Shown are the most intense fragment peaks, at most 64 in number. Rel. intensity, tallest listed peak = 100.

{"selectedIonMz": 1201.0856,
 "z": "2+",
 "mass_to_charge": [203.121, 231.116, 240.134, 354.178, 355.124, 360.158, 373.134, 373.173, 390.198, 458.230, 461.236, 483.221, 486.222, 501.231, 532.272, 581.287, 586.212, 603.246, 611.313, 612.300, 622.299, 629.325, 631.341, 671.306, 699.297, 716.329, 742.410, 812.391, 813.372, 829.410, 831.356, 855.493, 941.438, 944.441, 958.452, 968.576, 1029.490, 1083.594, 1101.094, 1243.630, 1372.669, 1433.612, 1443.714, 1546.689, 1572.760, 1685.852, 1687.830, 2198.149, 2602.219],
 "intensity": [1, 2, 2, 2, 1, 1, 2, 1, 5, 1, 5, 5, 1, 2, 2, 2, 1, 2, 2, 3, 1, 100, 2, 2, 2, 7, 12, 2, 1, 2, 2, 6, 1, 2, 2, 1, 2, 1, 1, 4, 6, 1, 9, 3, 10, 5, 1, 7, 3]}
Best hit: MVEENLLEAEC(cam)DILIPAANEK (99%)
PTMs: carbamidomethylation on C11; Theoretical neutral mass: 2400.1553 Da; Error: +0.6 ppm; Share of listed intensity explained: 87%; Bonds covered: 16 of 20; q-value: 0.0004; Measured neutral mass: 2400.157 Da; Stretches of unproven order: M1-V2, E4-N5, N19-K21
Explained peaks: 203.121 a2; 231.116 b2; 240.134 int PAA; 354.178 int PAAN; 355.124 int EEN-H2O; 360.158 b3; 373.134 int EEN; 373.173 y3-NH3; 390.198 y3; 461.236 y4; 483.221 int PAANE; 486.222 int EENL; 532.272 y5; 586.212 b5-NH3; 603.246 b5; 611.313 y6-H2O; 612.300 y6-NH3; 629.325 y6; 699.297 b6-NH3; 716.329 b6; 742.410 y7; 812.391 b7-NH3; 829.410 b7; 855.493 y8; 958.452 b8; 968.576 y9; 1029.490 b9; 1083.594 y10; 1243.630 y11; 1372.669 y12; 1443.714 y13; 1546.689 b13; 1572.760 y14; 1685.852 y15

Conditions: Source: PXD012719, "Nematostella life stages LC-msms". Sample: Nematostella vectensis. Enzyme: trypsin. Acquisition instrument: Q Exactive. Fragments with a clear isotope pattern were recalculated as singly charged ions.